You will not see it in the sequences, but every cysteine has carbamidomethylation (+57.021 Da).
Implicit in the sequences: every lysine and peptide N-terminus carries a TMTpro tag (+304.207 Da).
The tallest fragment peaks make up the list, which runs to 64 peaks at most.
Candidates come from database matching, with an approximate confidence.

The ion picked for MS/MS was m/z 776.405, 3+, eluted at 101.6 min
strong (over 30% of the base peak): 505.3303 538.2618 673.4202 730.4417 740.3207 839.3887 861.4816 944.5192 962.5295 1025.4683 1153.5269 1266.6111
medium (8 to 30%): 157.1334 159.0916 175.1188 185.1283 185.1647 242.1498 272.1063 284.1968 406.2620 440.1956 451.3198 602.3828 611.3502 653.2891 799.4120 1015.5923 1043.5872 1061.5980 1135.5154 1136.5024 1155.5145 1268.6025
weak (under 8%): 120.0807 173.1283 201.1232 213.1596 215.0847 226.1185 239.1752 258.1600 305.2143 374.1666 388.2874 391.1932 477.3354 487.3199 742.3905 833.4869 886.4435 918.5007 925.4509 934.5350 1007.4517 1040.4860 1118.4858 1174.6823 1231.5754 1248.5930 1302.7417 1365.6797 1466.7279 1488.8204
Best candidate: TVPAGMTVIQWVSDFSER
How sure: 0.99
Modifications: only the fixed ones
Monoisotopic mass: 2326.1952 Da
Intensity explained: 80%
Bonds covered: 16 of 17
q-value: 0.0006
Observed mass: 2326.193 Da
Peptide ends: one end was not made by the enzyme
Order not fixed by the main ion series: S16-E17
Fragment matches:
  175.12 y1 +R
  391.19 y3 +SE
  538.26 y4 +F
  653.29 y5 +D
  740.32 y6 +S
  839.39 y7 +V
  1025.47 y8 +W
  1153.53 y9 +Q
  1266.61 y10 +I
  1365.68 y11 +V
  1466.73 y12 +T
  406.26 b1 +T
  505.33 b2 +V
  602.38 b3 +P
  673.42 b4 +A
  730.44 b5 +G
  861.48 b6 +M
  962.53 b7 +T
  1061.60 b8 +V
  1174.68 b9 +I
  1302.74 b10 +Q
  1488.82 b11 +W
  374.17 y3-NH3
  1007.45 y8-H2O
  1135.52 y9-H2O
  1136.50 y9-NH3
  1248.59 y10-H2O
  487.32 b2-H2O
  944.52 b7-H2O
  1043.59 b8-H2O
  477.34 a2
  833.49 a6
  934.54 a7
  173.13 TV-CO internal
  185.16 VI-CO internal
  201.12 TV internal
  213.16 VI internal
  226.12 PAG internal
  242.15 IQ internal
  120.08 imm(F)
  159.09 imm(W)
  305.21 tag ion

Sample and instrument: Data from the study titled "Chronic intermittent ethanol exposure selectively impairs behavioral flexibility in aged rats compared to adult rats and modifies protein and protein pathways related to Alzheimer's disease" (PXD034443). Organism(s): Rattus norvegicus. The sample: material: hippocampus; time: aged (70 weeks old at start); tmt mix: ethanol gavage and water gavage rats; fraction: 11. Enzyme: trypsin. The data come from Q Exactive HF.